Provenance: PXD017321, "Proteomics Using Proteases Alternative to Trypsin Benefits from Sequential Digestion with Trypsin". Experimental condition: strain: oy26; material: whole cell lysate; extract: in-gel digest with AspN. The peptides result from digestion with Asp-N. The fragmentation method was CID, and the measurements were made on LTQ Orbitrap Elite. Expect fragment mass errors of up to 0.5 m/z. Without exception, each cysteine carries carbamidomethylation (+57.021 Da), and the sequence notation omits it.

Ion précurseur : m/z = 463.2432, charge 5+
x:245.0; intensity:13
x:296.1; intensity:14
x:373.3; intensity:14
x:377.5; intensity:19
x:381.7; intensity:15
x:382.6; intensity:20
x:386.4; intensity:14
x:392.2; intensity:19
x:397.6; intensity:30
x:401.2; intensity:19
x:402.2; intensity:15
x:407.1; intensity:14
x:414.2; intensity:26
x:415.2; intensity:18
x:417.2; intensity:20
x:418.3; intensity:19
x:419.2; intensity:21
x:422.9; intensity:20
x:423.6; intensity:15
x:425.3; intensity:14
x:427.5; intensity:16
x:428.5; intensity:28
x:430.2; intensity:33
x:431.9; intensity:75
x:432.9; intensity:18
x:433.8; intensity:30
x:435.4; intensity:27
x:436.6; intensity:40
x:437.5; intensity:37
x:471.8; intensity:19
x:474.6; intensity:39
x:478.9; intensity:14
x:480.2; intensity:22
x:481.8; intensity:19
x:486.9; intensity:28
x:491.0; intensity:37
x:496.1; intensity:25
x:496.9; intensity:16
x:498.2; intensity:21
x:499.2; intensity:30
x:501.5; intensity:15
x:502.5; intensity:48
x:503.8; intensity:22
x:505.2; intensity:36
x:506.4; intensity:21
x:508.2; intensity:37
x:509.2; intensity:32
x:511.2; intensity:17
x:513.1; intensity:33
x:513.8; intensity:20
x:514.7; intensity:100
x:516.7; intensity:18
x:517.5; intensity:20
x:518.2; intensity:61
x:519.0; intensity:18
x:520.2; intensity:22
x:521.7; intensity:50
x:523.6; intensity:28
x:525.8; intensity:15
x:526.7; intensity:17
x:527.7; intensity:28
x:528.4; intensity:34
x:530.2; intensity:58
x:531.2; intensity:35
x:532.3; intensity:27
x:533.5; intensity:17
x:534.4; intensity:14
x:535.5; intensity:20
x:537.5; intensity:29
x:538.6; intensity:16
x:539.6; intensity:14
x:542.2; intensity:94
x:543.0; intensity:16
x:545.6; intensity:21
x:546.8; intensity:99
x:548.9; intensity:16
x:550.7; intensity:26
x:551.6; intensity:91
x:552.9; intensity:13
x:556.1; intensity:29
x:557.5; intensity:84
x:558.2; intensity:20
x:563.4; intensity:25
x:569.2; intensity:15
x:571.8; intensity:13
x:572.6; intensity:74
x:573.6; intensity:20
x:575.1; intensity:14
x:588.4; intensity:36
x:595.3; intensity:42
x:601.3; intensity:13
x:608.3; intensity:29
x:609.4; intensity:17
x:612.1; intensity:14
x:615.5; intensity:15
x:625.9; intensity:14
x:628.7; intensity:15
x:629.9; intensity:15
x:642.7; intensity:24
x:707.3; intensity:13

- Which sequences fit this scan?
  #1 DREELEKRVEEYKKKFGE (99%)

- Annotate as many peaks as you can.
  b3 (401.2), y4 (480.2), b4 (530.2), y13+++ (557.5), y14+++ (595.3), y5 (608.3)

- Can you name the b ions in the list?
  b3 and b4.